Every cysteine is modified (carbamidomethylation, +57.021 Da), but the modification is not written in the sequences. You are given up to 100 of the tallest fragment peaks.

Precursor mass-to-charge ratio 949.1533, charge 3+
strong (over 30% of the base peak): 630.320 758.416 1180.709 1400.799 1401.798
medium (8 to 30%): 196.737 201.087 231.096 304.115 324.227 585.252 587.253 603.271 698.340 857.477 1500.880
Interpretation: GLSDTEIAEEAETVGYPLLVKPSAGGGGK
Confidence: about even, 60%
Fragment ions: y13 1180.709, y8 630.320, y15 isotope 1401.798, y15 1400.799, y9 758.416, b6-H2O 585.252, y10 857.477, AE internal 201.087, SDT internal 304.115, TE internal 231.096, b6 603.271, PLL internal 324.227, b7-H2O 698.340

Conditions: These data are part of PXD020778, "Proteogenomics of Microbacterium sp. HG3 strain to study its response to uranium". Sample source (organism): Microbacterium sp. The study examines the proteome of Microbacterium sp. HG3 exposed to 10 µM uranyl nitrate compared with unexposed control cultures. Samples were taken 30 min, 4 h and 24 h after exposure, and spectra were searched against a protein database derived from the strain's complete genome. The digest was prepared with trypsin. Instrument of acquisition: Q Exactive HF.